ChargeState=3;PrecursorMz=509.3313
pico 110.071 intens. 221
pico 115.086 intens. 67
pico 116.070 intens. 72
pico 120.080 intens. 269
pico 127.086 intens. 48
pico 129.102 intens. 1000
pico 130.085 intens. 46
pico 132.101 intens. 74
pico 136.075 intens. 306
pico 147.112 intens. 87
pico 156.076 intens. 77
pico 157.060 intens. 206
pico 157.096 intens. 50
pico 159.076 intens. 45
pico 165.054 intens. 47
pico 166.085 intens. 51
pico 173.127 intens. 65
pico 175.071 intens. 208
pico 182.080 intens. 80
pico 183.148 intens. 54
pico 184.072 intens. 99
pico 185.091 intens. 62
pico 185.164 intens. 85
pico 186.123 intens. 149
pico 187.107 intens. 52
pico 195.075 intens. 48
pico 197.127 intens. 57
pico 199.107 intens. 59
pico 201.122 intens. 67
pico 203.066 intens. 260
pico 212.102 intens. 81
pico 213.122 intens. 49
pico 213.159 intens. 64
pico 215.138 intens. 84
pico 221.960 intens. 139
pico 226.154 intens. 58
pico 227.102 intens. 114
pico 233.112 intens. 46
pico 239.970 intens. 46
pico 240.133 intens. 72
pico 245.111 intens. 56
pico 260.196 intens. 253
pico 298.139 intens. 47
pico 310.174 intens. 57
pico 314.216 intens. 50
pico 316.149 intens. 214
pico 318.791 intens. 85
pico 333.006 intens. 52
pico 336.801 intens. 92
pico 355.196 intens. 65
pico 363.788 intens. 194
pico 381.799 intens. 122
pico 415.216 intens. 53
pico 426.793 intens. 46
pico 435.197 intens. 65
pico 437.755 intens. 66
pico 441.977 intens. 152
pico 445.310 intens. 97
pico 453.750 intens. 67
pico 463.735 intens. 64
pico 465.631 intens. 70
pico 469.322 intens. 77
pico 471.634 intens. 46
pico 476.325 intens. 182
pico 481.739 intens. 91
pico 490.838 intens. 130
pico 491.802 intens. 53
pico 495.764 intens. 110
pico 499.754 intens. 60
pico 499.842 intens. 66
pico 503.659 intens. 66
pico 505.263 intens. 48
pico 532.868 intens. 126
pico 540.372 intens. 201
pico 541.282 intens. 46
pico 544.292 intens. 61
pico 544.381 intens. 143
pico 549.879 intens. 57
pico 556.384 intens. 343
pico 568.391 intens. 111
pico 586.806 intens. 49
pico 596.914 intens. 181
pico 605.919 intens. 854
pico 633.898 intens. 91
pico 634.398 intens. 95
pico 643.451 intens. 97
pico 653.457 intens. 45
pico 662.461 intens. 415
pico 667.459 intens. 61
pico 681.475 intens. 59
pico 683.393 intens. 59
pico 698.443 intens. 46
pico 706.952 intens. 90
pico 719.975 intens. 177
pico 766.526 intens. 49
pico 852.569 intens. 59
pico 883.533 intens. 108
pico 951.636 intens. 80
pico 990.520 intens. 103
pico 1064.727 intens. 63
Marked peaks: y1 +L = 132.101, y2 +K = 260.196, y4 +GK = 445.310, y5 +V = 544.381, y6 +V = 643.451, y9²⁺ +RAK = 499.842, y10²⁺ +I = 556.384, y11²⁺ +V = 605.919, y12²⁺ +I = 662.461, y12³⁺ = 441.977, y13²⁺ +D = 719.975, b2 +SD = 203.066, b3 +I = 316.149, b4 +V = 415.216, b8 = 883.533, b9²⁺ +V = 491.802, b12²⁺ +VGK = 633.898, b3-H2O = 298.139, a2 = 175.071, p-NH3³⁺ = 503.659, internal GKK = 314.216, internal IRAK = 469.322, b12²⁺ M+1 = 634.398
Putative peptide: SDIVIRAKVVGKKL, 99%
Mods: none | Calculated monoisotopic mass: 1524.9715 Da | Mass error: +0.3 ppm | Explained intensity: 35% | Backbone bonds with an ion: 10 of 13 | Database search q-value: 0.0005 | Protein match: Metalloproteinase inhibitor 3 (TIMP3, P35625) | Position in protein: 38-51 | Taxon: Homo sapiens | Neutral mass: 1524.972 Da | Residues the ladder does not order: R6-K8, G11-K12

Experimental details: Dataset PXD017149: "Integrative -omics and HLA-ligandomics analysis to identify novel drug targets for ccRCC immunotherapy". Origin (species): Homo sapiens. Recorded for this sample: material: tumor tissue; clinical group: clear cell renal cell carcinoma; extract: HLA class II peptides (Tü39 and L243 immunoprecipitation). No protease step here; the peptides were measured undigested. Acquired on LTQ Orbitrap with HCD.